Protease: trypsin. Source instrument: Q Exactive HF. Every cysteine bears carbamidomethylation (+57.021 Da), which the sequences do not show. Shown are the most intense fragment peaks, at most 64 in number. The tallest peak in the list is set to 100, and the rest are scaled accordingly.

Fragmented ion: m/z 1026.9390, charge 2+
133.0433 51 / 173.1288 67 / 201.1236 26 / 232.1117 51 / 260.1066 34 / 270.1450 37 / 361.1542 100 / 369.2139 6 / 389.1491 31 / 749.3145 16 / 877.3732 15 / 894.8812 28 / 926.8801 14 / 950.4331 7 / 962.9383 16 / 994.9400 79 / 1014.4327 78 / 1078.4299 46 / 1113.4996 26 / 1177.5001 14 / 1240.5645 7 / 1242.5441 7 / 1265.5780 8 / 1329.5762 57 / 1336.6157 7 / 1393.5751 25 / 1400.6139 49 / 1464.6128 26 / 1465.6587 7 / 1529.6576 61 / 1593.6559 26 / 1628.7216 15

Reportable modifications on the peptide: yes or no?
The answer is yes: oxidation on M12 and oxidation on M15.

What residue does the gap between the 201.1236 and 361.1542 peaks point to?
Delta = 160.0306; match: cysteine (C) with carbamidomethylation (residue mass 160.0306).

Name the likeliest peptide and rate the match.
TVCVEASEVHQM[Oxidation]EQM[Oxidation]DK, very high, 99%

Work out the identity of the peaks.
- b_3, 361.1542
- precursor-CH4SO++, 994.9400
- y_8-CH4SO, 1014.4327
- a_2, 173.1288
- y_13-CH4SO, 1529.6576
- y_11-CH4SO, 1329.5762
- immonium C(cam), 133.0433
- y_12-CH4SO, 1400.6139
- y_8, 1078.4299
- internal CVE, 389.1491
- y_15-CH4SO++, 894.8812
- y_13, 1593.6559
- b_2, 201.1236
- y_9-CH4SO, 1113.4996
- y_12, 1464.6128
- y_11, 1393.5751
- y_6-CH4SO, 749.3145
- y_7-CH4SO, 877.3732
- y_14-CH4SO, 1628.7216
- y_15++, 926.8801
- y_9, 1177.5001
- y_10-CH4SO, 1242.5441
- b_11, 1240.5645

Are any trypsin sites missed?
None present.

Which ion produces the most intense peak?
Ion b_3 is the peak at m/z 361.1542: the first 3 residues (TVC), charge 1+.

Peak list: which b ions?
b2, b3 and b11.